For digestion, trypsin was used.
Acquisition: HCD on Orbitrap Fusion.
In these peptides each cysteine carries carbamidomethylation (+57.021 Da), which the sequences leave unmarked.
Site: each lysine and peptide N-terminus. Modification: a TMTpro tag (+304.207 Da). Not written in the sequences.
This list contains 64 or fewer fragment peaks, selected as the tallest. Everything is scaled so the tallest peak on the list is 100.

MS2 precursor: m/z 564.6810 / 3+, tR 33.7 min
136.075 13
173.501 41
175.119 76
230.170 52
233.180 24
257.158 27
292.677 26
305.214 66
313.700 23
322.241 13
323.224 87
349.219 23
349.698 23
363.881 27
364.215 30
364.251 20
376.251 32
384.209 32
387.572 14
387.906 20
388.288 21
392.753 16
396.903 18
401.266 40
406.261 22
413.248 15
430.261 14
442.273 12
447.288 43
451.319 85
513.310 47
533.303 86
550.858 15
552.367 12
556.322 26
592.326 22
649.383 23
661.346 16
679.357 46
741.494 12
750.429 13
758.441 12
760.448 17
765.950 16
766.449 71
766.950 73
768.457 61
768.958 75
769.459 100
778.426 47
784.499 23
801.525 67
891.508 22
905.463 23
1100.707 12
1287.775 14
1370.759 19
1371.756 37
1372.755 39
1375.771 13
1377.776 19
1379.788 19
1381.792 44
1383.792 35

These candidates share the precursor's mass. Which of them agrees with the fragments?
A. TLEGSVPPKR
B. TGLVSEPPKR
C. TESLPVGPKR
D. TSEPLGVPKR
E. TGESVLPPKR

The answer is E, TGESVLPPKR.

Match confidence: secure
Explained peaks: 175.119 y1, 305.214 tag ion, 392.753 y4-NH3(2+), 401.266 y4(2+), 406.261 b1, 550.858 y7(2+), 592.326 b3, 661.346 b4-H2O, 679.357 b4, 750.429 a5, 778.426 b5, 784.499 y4-NH3, 801.525 y4, 891.508 b6, 1100.707 y7